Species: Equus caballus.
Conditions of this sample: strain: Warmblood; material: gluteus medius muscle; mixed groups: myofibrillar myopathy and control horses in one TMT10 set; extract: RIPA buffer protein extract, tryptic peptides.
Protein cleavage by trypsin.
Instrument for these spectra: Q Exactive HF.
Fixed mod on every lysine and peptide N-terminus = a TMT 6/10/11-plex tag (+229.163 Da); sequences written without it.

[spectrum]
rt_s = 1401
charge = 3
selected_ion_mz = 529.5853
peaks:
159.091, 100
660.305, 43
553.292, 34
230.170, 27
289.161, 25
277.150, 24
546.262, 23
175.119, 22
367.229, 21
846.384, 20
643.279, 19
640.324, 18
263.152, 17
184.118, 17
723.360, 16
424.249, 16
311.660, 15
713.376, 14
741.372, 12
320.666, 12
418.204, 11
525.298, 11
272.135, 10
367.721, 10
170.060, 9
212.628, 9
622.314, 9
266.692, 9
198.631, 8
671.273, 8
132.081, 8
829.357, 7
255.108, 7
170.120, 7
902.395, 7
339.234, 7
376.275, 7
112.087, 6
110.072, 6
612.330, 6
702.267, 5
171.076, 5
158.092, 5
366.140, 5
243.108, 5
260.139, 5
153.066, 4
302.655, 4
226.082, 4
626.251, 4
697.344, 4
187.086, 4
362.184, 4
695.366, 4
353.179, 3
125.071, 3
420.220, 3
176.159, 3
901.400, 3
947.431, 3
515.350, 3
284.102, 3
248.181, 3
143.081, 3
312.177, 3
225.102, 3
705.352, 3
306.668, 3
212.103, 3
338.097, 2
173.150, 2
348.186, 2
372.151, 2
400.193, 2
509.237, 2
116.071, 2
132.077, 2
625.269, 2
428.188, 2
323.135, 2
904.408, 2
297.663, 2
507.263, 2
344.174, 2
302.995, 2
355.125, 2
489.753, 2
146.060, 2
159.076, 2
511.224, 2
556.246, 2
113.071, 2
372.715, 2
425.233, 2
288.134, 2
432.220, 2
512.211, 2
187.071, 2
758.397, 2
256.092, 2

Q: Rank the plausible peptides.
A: HGESTWNQENR (0.99)

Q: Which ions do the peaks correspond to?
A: 159.091 -> imm. W | 660.305 -> y5 | 553.292 -> b3 | 230.170 -> intact tag | 289.161 -> y2 | 277.150 -> b3++ | 546.262 -> y4 | 175.119 -> y1 | 367.229 -> b1 | 846.384 -> y6 | 643.279 -> y5-NH3 | 640.324 -> b4 | 184.118 -> b1++ | 723.360 -> b5-H2O | 424.249 -> b2 | 311.660 -> b4-H2O++ | 713.376 -> a5 | 741.372 -> b5 | 320.666 -> b4++ | 418.204 -> y3 | 525.298 -> a3 | 272.135 -> y2-NH3 | 212.628 -> b2++ | 622.314 -> b4-H2O | 829.357 -> y6-NH3 | 339.234 -> a1 | 112.087 -> imm. R-NH3 | 110.072 -> imm. H | 612.330 -> a4 | 158.092 -> y1-NH3 | 243.108 -> internal-NQ | 260.139 -> internal-TW-CO | 362.184 -> b5-H2O++ | 947.431 -> y7 | 372.151 -> internal-NQE | 400.193 -> y3-H2O | 159.076 -> internal-GE-CO | 288.134 -> internal-TW | 187.071 -> internal-GE

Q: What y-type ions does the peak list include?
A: y1, y2, y3, y4, y5, y6 and y7.

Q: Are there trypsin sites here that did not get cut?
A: None present.